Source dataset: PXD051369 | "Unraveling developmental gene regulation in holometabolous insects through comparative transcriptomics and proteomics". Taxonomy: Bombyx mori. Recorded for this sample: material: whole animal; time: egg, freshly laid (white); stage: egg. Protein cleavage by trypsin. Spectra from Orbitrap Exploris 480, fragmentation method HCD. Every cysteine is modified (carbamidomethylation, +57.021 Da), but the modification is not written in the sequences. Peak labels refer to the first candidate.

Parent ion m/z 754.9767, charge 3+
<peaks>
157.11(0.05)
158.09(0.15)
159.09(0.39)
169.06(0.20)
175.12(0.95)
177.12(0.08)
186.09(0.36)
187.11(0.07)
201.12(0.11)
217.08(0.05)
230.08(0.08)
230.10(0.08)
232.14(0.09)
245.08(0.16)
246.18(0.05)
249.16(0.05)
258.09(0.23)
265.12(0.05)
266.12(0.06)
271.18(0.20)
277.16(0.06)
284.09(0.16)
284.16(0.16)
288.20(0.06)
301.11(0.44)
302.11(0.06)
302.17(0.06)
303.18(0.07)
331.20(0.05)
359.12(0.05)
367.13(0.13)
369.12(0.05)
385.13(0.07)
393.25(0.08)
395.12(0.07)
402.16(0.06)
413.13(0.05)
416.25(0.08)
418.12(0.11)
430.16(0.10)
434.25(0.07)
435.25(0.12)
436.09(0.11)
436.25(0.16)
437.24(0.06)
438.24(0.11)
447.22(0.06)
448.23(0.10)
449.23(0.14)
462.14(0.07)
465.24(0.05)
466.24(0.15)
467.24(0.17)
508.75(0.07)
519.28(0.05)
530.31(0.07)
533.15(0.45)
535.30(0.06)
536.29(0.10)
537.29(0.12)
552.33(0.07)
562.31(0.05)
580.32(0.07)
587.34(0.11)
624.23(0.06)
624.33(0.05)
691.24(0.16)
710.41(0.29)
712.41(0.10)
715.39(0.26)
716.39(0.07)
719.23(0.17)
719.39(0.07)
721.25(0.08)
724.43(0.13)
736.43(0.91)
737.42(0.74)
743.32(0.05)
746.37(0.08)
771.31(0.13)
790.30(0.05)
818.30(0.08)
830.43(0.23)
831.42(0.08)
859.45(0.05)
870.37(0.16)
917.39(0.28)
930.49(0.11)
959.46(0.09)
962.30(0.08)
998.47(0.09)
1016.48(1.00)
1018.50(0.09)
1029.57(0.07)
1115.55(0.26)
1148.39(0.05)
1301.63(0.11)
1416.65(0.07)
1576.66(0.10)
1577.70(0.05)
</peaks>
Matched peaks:
- a2+, 158.09
- W immonium, 159.09
- b2-NH3+, 169.06
- b2+, 186.09
- y2+, 246.18
- b3-NH3+, 284.09
- b3+, 301.11
- int(NDE), 359.12
- y3+, 393.25
- a4+, 402.16
- b4-NH3+, 413.13
- int(PCC), 418.12
- b4+, 430.16
- y10++, 508.75
- y4+, 530.31
- int(PCCD), 533.15
- y5+, 587.34
- y7+, 715.39
- int(PCCDW), 719.23
- int(PCCDWV), 818.30
- y8+, 830.43
- y16++, 917.39
- y9+, 959.46
- b8+, 962.30
- y10-H2O+, 998.47
- y10+, 1016.48
- y11+, 1115.55
- b9+, 1148.39
- y12+, 1301.63
- y13+, 1416.65
Proposed sequence: ANDEPCCDWVGEDGAGHFVK, 99%
Modified residues: only the fixed ones
Calculated mass: 2261.9106 Da
Precursor error: -1.0 ppm
Matched intensity: 39%
Bond coverage: 14 of 19
Protein: 6-phosphogluconate dehydrogenase, decarboxylating (733113, Q1HPX8)
Residues: 166-185
Protein's organism: Bombyx mori
Neutral mass: 2261.908 Da
Stretches of unproven order: A1-N2, P5-C7, G14-A15, V19-K20